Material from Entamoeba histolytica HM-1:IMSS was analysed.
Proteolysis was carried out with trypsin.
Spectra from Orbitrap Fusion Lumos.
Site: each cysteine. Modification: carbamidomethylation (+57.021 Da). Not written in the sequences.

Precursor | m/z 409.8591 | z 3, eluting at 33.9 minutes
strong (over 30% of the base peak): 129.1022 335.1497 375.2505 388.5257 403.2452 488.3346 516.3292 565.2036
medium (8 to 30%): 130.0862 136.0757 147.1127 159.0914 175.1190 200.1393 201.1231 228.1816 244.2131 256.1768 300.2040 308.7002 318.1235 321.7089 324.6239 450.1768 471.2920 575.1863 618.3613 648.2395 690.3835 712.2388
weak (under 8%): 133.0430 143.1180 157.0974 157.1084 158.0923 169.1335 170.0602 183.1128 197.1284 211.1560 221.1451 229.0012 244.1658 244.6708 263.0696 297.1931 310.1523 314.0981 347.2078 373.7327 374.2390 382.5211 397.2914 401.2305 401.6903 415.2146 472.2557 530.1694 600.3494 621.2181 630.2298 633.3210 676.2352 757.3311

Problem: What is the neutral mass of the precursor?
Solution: It is 1226.555 Da, since (m/z − 1.00728) × 3 gives that value.

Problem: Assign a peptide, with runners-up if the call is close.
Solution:
1. RVFIM[+15.9949]DDCR [0.99]

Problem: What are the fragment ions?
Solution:
ion	m/z
Imm-C(cam)	133.0430
y1-18	157.1084
y1-17	158.0923
y1	175.1190
a2	228.1816
b2	256.1768
internal M[+15.9949]D	263.0696
y2-17	318.1235
y2	335.1497
a3	375.2505
precursor-64^3	388.5257
b3	403.2452
y3	450.1768
a4	488.3346
b4	516.3292
y4	565.2036
y5-64	648.2395
y5	712.2388
Likely also present: AKFPGGIK/2 at m/z 409.25, with y1 147.1127, b2 200.1393, b3 347.2078, y4 374.2390, y5 471.2920, y6 618.3613